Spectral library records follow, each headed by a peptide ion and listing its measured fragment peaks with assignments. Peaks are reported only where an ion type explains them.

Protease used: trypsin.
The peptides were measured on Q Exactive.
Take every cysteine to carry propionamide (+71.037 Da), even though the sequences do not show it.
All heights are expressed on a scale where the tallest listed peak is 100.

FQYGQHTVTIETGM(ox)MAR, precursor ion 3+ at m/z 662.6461
<peaks>
	101.071(8.7) <Imm-Q>
	110.072(29.0) <Imm-H>
	120.081(100.0) <Imm-F>
	136.076(12.4) <Imm-Y>
	175.119(11.3) <y1>
	259.109(9.2) <b2-NH3>
	276.134(25.1) <b2>
	314.208(7.7) <VTI internal>
	377.196(4.2) <y3>
	517.256(9.3) <y5-CH4SO>
	581.253(8.0) <y5>
	613.298(5.6) <y11 2+>
	618.303(15.2) <y6-CH4SO>
	682.303(15.2) <y6>
	747.346(16.1) <y7-CH4SO>
	811.344(14.3) <y7>
	823.903(5.6) <y15-CH4SO 2+>
	855.899(4.9) <y15 2+>
	860.432(7.0) <y8-CH4SO>
	924.427(5.3) <y8>
	961.476(14.7) <y9-CH4SO>
	1025.476(9.1) <y9>
	1044.488(4.7) <b9-H2O>
	1060.548(7.1) <y10-CH4SO>
	1124.546(5.7) <y10>
	1161.592(7.6) <y11-CH4SO>
	1225.593(4.4) <y11>
</peaks>
Est. probability: 0.90
Other contenders: FQYGQHTVTIETGMM(ox)AR (prob. 0.10)

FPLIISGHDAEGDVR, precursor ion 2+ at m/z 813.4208
<peaks>
	110.072(32.6) <Imm-H>
	120.081(27.4) <Imm-F>
	175.119(36.6) <y1>
	217.134(17.7) <a2>
	245.129(41.8) <b2>
	274.188(100.0) <y2>
	324.229(38.0) <PLI internal>
	358.213(51.8) <b3>
	446.237(11.2) <y4>
	471.299(27.4) <b4>
	634.816(12.6) <y12 2+>
	646.316(20.7) <y6>
	739.888(18.6) <y14 2+>
	761.345(14.5) <y7>
	804.419(12.6) <parent-H2O 2+>
	898.405(15.0) <y8>
	955.426(27.5) <y9>
	1042.456(77.4) <y10>
	1155.542(64.3) <y11>
	1268.625(21.0) <y12>
	1381.702(15.7) <y13>
</peaks>
Est. probability: 0.99

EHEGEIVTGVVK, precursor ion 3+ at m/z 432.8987
<peaks>
	102.056(6.2) <a1>
	110.072(17.9) <Imm-H>
	129.102(39.7) <y1-H2O>
	130.086(21.3) <y1-NH3>
	147.113(51.6) <y1>
	159.077(12.1) <TG internal>
	173.129(5.6) <y3 2+>
	183.113(20.8) <VT-H2O internal>
	201.123(7.6) <VT internal>
	228.171(6.6) <y2-H2O>
	240.135(9.8) <VTG-H2O internal>
	246.181(55.0) <y2>
	249.098(39.3) <b2-H2O>
	252.163(6.5) <y5 2+>
	258.145(53.3) <VTG internal>
	267.109(49.8) <b2>
	345.250(7.3) <y3>
	357.215(18.6) <VTGV internal>
	378.140(15.8) <b3-H2O>
	396.152(24.6) <b3>
	402.272(39.0) <y4>
	435.163(21.2) <b4-H2O>
	453.173(20.7) <b4>
	503.319(100.0) <y5>
	554.219(13.7) <a5>
	564.205(43.6) <b5-H2O>
	582.216(80.6) <b5>
	584.379(3.2) <y6-H2O>
	602.388(35.2) <y6>
	667.302(14.9) <a6>
	677.289(10.3) <b6-H2O>
	695.299(41.2) <b6>
</peaks>
Est. probability: 0.99

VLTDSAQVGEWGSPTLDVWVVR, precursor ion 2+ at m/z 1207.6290
<peaks>
	159.092(7.9) <Imm-W>
	175.119(28.5) <y1>
	185.165(12.3) <a2>
	199.144(10.4) <VV internal>
	213.160(14.2) <b2>
	215.139(9.1) <LT internal>
	228.135(9.7) <QV internal>
	274.187(12.2) <y2>
	287.136(8.0) <SAQ internal>
	373.256(12.0) <y3>
	559.336(20.3) <y4>
	587.301(12.9) <b6>
	658.406(42.7) <y5>
	715.362(23.2) <b7>
	773.429(9.9) <y6>
	814.432(12.3) <b8>
	1084.616(54.2) <y9>
	1171.651(25.5) <y10>
	1198.619(7.4) <parent-H2O 2+>
	1228.672(73.9) <y11>
	1414.748(53.9) <y12>
	1543.799(16.5) <y13>
	1582.800(8.4) <y14-H2O>
	1600.815(100.0) <y14>
	1699.880(32.2) <y15>
	1827.938(8.5) <y16>
</peaks>
Est. probability: 0.99

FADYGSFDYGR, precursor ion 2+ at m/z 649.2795
<peaks>
	120.081(100.0) <Imm-F>
	136.076(11.2) <Imm-Y>
	158.093(2.3) <y1-NH3>
	175.120(6.7) <y1>
	191.118(34.2) <a2>
	215.114(1.9) <y2-NH3>
	219.113(20.8) <b2>
	221.094(2.3) <YG internal>
	232.140(3.6) <y2>
	279.098(2.0) <DY internal>
	334.140(27.5) <b3>
	336.120(1.6) <DYG internal>
	350.137(1.7) <ADY internal>
	378.177(3.2) <y3-NH3>
	395.204(30.0) <y3>
	407.158(3.1) <ADYG internal>
	510.232(5.2) <y4>
	657.298(5.7) <y5>
	744.331(10.3) <y6>
	783.347(2.1) <y7-H2O>
	801.353(39.5) <y7>
	946.405(1.5) <y8-H2O>
	964.416(24.3) <y8>
	1061.437(2.6) <y9-H2O>
	1079.444(27.8) <y9>
	1132.477(1.8) <y10-H2O>
	1150.482(8.4) <y10>
</peaks>
Est. probability: 0.99